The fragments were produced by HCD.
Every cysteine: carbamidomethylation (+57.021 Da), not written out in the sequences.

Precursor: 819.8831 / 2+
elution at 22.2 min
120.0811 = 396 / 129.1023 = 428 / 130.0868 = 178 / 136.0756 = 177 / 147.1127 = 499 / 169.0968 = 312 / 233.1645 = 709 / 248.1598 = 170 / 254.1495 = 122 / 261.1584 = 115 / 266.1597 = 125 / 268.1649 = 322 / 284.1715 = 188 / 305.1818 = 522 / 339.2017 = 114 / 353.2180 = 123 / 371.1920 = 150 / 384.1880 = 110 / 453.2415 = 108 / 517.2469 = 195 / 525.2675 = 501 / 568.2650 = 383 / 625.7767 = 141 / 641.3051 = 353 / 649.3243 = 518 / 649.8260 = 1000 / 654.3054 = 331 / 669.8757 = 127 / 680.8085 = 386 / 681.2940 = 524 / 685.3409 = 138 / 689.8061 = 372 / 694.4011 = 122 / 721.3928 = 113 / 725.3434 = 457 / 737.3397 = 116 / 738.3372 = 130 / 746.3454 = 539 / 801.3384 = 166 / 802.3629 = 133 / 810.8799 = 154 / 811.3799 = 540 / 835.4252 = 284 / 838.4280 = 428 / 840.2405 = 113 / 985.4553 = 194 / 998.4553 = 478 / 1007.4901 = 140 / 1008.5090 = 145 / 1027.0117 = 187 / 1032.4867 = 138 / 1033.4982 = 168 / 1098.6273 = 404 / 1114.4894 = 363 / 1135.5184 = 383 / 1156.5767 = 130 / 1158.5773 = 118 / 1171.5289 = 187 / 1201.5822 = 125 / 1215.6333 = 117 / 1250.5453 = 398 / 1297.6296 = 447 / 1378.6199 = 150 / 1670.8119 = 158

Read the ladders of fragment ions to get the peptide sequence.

A neutral mass of 1637.752 Da follows from the precursor at m/z 819.8831 with charge 2+.

In the y series, reading runs from the C-terminus and begins at water plus a proton (19.018):
y1 147.1127: +128.0949 = K
y2 248.1598: +101.0471 = T
y3 305.1818: +57.0220 = G
y5 525.2675: +220.0857 = possibly G + Y (order not shown)
y6 654.3054: +129.0379 = E
y7 725.3434: +71.0380 = A
y8 838.4280: +113.0846 = L/I
y9 998.4553: +160.0273 = C(+57.02)
y10 1135.5184: +137.0631 = H
y11 1250.5453: +115.0269 = D
y12 1378.6199: +128.0746 = Q
Beyond the last y ion, up to the whole peptide (MH+): 260.14 = possibly F + L/I, or L/I + M(+15.99) (order not shown)

In the b series, reading runs from the N-terminus and begins at a proton (1.007):
b2 261.1584: +260.1511 = possibly F + L/I (order not shown)
b(n) 641.3051: +380.1467 = a stretch of undetermined residues
b(n) 801.3384: +160.0333 = C(+57.02)
b(n) 985.4553: +184.1169 = possibly A + L/I (order not shown)
b(n) 1114.4894: +129.0341 = E
b(n) 1171.5289: +57.0395 = G

Joining the ladders at b 1171.5289 and y 305.1818: 163.06 = Y

Sequence with mass gaps: <260.1511>QDHCLAEGYGTK. I and L are not distinguished.

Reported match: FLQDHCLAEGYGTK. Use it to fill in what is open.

260.1511: FL, 260.152 by calculation
Calculated mass 1637.751 Da; observed 1637.752 Da.

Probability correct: 99%
Annotated peaks:
  147.1127 y1
  248.1598 y2
  305.1818 y3
  525.2675 y5
  654.3054 y6
  725.3434 y7
  838.4280 y8
  998.4553 y9
  1135.5184 y10
  568.2650 y10²⁺
  1250.5453 y11
  625.7767 y11²⁺
  1378.6199 y12
  689.8061 y12²⁺
  746.3454 y13²⁺
  261.1584 b2
  641.3051 b5
  801.3384 b6
  985.4553 b8
  1114.4894 b9
  1171.5289 b10
  129.1023 y1-H2O
  130.0868 y1-NH3
  680.8085 y12-H2O²⁺
  681.2940 y12-NH3²⁺
  737.3397 y13-H2O²⁺
  233.1645 a2
  810.8799 parent-H2O²⁺
  811.3799 parent-NH3²⁺
  371.1920 int. LAEG
  120.0811 imm. F
  136.0756 imm. Y